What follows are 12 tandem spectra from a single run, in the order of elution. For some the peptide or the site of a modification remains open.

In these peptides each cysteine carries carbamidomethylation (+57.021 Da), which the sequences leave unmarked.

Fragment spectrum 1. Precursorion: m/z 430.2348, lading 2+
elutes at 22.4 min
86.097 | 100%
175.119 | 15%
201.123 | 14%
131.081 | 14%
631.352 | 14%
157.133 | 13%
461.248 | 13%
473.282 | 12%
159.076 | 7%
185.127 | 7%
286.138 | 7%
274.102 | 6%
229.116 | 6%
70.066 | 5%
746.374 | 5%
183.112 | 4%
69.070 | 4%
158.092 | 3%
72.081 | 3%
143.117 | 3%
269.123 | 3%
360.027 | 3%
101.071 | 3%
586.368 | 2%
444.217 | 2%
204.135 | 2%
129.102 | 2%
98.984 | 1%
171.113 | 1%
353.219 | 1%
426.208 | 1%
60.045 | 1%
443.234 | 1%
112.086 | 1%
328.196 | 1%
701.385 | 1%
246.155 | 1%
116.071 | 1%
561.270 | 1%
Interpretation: IDGLGTQR
Estimated probability: 85%
Other contenders: something unlisted, 15%
Stretches of unproven order: G5-Q7
Fragment matches: 86.097 L/I immonium | 101.071 Q immonium | 112.086 R-NH3 immonium | 131.081 internal GT-CO | 143.117 internal GL-CO | 158.092 y1-NH3 | 159.076 internal GT | 171.113 internal GL | 175.119 y1 | 201.123 a2 | 229.116 b2 | 286.138 b3 | 443.234 y4-H2O | 444.217 y4-NH3 | 461.248 y4 | 631.352 y6 | 746.374 y7

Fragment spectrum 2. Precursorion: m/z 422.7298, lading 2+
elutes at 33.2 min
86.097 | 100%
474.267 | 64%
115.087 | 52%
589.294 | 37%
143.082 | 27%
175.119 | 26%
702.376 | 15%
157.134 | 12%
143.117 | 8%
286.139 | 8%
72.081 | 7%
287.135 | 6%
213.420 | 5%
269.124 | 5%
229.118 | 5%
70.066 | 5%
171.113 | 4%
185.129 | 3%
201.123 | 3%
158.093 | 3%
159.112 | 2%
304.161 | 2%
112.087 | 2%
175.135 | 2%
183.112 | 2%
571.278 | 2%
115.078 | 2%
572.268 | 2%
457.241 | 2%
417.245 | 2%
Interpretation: AALDGLER
Estimated probability: 50%
Other contenders: AALDGIER, 50%
Mass alone cannot separate the I and L versions.
Fragment matches under the best match: 86.097 L/I immonium | 112.087 R-NH3 immonium | 115.087 a2 | 143.082 b2 | 143.117 internal GL-CO | 157.134 internal AL-CO | 158.093 y1-NH3 | 171.113 internal GL | 175.119 y1 | 185.129 internal AL | 201.123 internal LD-CO | 229.118 internal LD | 286.139 internal LDG | 287.135 y2-NH3 | 304.161 y2 | 417.245 y3 | 457.241 y4-NH3 | 474.267 y4 | 571.278 y5-H2O | 572.268 y5-NH3 | 589.294 y5 | 702.376 y6

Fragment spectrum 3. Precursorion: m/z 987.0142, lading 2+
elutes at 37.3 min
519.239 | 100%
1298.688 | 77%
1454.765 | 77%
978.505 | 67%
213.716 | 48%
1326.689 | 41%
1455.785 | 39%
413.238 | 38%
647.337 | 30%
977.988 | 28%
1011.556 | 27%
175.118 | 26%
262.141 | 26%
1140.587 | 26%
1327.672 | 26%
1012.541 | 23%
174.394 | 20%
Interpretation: AVIELVDRDESVKGAEDK
Estimated probability: 90%
Other contenders: n/a
Stretches of unproven order: A1-E4, L5-D9, S11-V12, G14-E16, D17-K18
Fragment matches: 262.141 y2 | 413.238 b4 | 519.239 y5 | 647.337 y6 | 978.505 precursor-NH3 2+ | 1011.556 b9 | 1140.587 b10 | 1298.688 a12 | 1326.689 b12 | 1454.765 b13

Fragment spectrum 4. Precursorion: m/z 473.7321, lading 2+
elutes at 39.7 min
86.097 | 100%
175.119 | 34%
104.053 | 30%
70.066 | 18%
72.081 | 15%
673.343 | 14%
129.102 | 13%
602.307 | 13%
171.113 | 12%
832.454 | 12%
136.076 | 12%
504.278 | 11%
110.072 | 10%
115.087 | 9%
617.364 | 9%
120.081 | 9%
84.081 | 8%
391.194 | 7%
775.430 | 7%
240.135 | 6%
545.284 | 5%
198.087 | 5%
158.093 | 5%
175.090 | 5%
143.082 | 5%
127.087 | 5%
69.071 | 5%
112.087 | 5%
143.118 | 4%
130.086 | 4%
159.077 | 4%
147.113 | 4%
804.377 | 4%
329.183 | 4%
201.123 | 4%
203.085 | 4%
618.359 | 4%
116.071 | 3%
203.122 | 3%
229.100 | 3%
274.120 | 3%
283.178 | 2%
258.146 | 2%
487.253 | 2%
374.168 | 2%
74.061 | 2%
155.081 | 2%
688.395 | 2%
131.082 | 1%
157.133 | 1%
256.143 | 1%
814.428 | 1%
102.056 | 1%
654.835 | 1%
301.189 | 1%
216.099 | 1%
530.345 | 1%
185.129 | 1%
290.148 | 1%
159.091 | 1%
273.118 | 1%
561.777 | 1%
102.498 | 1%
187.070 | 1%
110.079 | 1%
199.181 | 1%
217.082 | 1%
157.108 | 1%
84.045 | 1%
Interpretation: AAMAGPWSR
Estimated probability: 80%
Other contenders: something unlisted, 20%
Fragment matches: 70.066 P immonium | 104.053 M immonium | 112.087 R-NH3 immonium | 115.087 a2 | 143.082 b2 | 157.108 y1-H2O | 158.093 y1-NH3 | 159.091 W immonium | 175.119 y1 | 274.120 b3 | 545.284 y4 | 602.307 y5 | 673.343 y6 | 804.377 y7
Probable co-eluting peptide: IGSALLTDR, 2+, precursor 473.27. Ions: 171.113 b2 | 258.146 b3 | 290.148 y2 | 329.183 b4 | 391.194 y3 | 504.278 y4 | 617.364 y5 | 688.395 y6 | 775.430 y7 | 832.454 y8

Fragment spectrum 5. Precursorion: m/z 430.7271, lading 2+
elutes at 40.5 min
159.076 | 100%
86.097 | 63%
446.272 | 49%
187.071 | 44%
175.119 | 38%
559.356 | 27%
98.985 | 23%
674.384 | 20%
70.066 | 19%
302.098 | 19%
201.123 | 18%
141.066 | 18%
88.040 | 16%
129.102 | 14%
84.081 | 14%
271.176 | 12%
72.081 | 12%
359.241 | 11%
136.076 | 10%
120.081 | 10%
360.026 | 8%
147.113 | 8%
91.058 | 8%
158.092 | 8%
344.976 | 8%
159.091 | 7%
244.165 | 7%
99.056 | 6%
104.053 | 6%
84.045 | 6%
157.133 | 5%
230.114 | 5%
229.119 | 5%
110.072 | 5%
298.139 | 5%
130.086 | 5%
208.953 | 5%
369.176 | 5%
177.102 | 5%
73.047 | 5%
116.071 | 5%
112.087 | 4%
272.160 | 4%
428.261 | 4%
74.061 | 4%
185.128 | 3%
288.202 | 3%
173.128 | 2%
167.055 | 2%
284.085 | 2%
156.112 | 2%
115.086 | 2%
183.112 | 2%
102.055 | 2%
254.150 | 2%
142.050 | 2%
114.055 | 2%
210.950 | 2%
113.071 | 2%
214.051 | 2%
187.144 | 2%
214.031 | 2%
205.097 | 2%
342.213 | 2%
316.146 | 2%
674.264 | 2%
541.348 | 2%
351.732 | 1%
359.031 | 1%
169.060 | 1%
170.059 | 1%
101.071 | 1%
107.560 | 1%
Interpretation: none found

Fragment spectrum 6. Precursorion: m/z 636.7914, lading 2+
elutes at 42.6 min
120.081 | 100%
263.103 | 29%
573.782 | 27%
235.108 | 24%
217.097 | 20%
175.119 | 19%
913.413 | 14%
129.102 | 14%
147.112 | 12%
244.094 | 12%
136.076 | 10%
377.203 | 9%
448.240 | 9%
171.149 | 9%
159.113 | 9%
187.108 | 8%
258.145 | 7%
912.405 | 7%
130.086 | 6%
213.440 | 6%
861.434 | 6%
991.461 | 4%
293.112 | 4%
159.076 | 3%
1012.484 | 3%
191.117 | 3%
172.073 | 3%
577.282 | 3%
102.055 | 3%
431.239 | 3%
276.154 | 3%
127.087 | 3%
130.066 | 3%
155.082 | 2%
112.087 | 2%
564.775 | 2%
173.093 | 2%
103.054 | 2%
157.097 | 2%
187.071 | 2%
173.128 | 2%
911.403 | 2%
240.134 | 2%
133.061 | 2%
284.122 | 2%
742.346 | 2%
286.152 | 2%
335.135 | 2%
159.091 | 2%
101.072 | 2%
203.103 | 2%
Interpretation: FDVGNYEATEK
Estimated probability: 98%
Other contenders: n/a
Stretches of unproven order: F1-D2, G4-Y6
Fragment matches: 102.055 E immonium | 120.081 F immonium | 129.102 y1-H2O | 130.086 y1-NH3 | 136.076 Y immonium | 147.112 y1 | 155.082 internal AT-H2O | 157.097 internal VG | 172.073 internal GN | 173.093 internal AT | 235.108 a2 | 258.145 y2-H2O | 263.103 b2 | 276.154 y2 | 293.112 internal YE | 335.135 internal GNY | 377.203 y3 | 448.240 y4 | 577.282 y5 | 911.403 y8

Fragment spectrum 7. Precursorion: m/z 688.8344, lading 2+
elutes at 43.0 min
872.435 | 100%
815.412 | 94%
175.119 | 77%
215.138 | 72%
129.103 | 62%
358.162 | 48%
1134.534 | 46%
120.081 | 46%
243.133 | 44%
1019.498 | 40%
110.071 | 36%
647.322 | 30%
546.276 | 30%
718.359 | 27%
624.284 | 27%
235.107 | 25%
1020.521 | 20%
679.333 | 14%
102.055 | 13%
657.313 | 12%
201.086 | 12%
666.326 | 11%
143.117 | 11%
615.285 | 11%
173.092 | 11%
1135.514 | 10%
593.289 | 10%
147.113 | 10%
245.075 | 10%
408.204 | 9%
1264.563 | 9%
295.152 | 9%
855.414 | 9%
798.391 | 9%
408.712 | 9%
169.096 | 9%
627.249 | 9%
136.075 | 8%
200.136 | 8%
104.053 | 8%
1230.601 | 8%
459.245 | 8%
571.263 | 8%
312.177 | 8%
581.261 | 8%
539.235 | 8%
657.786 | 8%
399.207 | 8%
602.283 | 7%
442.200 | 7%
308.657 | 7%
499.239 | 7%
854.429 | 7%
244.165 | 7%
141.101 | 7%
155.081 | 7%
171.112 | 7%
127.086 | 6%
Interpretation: IEEFGPGTSFHR
Estimated probability: 80%
Other contenders: something unlisted, 20%
Fragment matches: 102.055 E immonium | 110.071 H immonium | 120.081 F immonium | 175.119 y1 | 215.138 a2 | 243.133 b2 | 295.152 y2-NH3 | 312.177 y2 | 459.245 y3 | 546.276 y4 | 647.322 y5 | 1134.534 y10

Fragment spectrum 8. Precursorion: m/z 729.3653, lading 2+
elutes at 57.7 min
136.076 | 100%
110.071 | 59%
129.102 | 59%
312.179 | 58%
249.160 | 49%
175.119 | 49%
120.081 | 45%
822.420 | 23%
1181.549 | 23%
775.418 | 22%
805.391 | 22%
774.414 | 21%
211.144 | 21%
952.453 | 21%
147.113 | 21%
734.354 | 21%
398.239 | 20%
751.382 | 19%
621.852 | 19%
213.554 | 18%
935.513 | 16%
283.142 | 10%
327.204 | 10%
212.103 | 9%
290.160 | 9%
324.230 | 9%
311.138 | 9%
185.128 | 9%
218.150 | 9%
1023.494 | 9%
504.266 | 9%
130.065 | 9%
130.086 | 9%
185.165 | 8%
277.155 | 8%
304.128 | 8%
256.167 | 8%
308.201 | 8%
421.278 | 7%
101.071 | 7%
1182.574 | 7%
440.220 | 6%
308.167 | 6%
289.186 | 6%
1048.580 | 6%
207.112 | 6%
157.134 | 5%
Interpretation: IYGTAFATEDELK
Estimated probability: 90%
Other contenders: n/a
Stretches of unproven order: I1-Y2, G3-T4, T8-E9, D10-L12
Fragment matches: 120.081 F immonium | 129.102 y1-H2O | 130.086 y1-NH3 | 136.076 Y immonium | 147.113 y1 | 249.160 a2 | 277.155 b2 | 504.266 y4 | 734.354 y6 | 805.391 y7 | 952.453 y8 | 1023.494 y9 | 1181.549 y11

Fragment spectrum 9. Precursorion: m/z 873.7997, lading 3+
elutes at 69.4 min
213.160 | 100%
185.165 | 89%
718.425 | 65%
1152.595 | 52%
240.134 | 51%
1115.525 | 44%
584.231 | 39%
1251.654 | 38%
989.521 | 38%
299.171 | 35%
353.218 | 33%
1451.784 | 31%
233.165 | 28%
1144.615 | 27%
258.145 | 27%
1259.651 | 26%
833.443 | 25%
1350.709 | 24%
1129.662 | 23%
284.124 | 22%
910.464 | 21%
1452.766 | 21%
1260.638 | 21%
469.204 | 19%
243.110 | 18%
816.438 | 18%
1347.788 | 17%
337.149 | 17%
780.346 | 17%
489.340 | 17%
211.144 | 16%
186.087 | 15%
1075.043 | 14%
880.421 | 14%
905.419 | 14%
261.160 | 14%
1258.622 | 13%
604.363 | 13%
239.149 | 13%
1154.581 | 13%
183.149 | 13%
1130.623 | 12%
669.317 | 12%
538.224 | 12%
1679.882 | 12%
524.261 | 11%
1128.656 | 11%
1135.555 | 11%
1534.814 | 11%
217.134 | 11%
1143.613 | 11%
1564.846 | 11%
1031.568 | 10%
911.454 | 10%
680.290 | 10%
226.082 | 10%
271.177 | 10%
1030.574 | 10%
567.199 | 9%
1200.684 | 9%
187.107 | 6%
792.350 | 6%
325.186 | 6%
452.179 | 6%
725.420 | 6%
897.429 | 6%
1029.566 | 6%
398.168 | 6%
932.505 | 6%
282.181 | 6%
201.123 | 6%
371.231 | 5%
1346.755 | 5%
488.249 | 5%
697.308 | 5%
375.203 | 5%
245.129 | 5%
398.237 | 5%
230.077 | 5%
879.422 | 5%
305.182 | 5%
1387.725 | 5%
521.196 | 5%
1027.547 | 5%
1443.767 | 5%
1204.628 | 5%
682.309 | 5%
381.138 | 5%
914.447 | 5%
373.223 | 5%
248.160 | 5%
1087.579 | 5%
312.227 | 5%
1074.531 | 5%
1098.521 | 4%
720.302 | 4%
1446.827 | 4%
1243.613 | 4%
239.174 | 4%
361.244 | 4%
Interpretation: no peptide assigned

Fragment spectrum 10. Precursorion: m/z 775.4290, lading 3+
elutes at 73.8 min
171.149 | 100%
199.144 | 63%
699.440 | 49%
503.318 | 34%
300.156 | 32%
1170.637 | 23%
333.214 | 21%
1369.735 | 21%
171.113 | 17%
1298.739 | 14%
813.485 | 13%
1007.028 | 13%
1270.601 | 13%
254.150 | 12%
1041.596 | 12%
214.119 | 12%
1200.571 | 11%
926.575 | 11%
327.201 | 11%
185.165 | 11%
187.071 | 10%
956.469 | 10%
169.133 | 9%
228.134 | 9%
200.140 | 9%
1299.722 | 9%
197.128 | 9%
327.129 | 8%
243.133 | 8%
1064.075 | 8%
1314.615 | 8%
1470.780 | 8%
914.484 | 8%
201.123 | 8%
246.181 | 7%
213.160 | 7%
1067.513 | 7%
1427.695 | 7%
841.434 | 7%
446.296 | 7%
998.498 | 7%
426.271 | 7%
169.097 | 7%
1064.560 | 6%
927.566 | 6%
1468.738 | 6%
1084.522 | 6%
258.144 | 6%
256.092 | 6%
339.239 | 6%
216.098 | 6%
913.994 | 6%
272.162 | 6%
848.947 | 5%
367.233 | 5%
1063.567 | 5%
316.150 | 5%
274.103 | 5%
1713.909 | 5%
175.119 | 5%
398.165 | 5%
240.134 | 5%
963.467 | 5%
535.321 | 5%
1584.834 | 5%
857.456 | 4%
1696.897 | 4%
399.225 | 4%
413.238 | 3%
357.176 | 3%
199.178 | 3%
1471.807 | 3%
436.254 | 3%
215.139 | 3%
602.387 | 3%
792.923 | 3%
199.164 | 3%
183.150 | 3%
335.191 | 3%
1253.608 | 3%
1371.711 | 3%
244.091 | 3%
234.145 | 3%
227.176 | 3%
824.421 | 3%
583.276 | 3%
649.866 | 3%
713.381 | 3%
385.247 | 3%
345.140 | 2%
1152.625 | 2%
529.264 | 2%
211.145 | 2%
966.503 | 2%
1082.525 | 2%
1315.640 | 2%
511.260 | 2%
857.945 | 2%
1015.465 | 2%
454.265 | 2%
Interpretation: unidentified

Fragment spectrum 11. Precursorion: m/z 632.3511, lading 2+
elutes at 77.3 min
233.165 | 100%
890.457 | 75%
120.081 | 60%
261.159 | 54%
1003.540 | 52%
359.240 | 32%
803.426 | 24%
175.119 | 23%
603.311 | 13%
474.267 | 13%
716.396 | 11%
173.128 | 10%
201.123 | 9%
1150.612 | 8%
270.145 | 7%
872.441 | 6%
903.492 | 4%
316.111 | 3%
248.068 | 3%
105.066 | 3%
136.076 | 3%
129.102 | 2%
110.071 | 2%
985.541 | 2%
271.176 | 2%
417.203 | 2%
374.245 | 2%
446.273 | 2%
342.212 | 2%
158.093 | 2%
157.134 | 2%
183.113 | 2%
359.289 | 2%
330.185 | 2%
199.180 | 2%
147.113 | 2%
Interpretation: IFISSIEDAIR
Estimated probability: 98%
Other contenders: n/a
Stretches of unproven order: A9-I10
Fragment matches: 120.081 F immonium | 158.093 y1-NH3 | 173.128 internal IS-CO | 175.119 y1 | 183.113 internal IS-H2O | 201.123 internal IS | 233.165 a2 | 261.159 b2 | 271.176 y2-NH3 | 342.212 y3-NH3 | 359.240 y3 | 374.245 b3 | 474.267 y4 | 603.311 y5 | 716.396 y6 | 803.426 y7 | 872.441 y8-H2O | 890.457 y8 | 1003.540 y9 | 1150.612 y10

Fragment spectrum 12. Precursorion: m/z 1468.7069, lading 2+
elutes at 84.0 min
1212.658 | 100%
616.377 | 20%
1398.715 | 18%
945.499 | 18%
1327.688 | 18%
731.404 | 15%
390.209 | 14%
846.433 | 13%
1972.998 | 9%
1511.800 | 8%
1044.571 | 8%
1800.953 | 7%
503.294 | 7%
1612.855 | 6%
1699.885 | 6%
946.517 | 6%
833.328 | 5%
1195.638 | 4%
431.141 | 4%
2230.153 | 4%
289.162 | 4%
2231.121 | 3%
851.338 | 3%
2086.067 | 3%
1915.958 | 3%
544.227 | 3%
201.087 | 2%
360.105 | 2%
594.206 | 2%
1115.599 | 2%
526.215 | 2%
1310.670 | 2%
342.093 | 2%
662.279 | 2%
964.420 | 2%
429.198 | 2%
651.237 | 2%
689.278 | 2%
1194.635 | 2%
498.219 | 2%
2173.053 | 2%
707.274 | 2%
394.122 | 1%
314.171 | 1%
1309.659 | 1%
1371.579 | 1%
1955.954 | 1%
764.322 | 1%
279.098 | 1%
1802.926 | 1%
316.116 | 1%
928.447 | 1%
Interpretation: IAEDDFGSLGDTSTLSDPAVVDDLITNR
Estimated probability: 99%
Other contenders: n/a
Stretches of unproven order: I1-E3, F6-S16, N27-R28
Fragment matches: 201.087 internal AE | 289.162 y2 | 314.171 b3 | 316.116 internal AED | 342.093 internal EDD-H2O | 360.105 internal EDD | 390.209 y3 | 429.198 b4 | 431.141 internal AEDD | 503.294 y4 | 526.215 b5-H2O | 544.227 b5 | 616.377 y5 | 731.404 y6 | 846.433 y7 | 945.499 y8 | 1044.571 y9 | 1115.599 y10 | 1195.638 y11-NH3 | 1212.658 y11 | 1310.670 y12-NH3 | 1327.688 y12

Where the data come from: The biological source of the sample is Hyphomicrobium sp. MC8b. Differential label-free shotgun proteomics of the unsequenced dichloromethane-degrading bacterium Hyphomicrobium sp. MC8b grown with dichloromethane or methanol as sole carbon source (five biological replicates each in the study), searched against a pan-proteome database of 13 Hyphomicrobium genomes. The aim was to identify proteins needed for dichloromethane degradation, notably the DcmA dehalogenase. The sample: strain: MC8b; material: cells; medium: mineral minimal medium; time: exponential phase; genome: PRJEB40967. Digested with trypsin. Instrument: Q Exactive HF.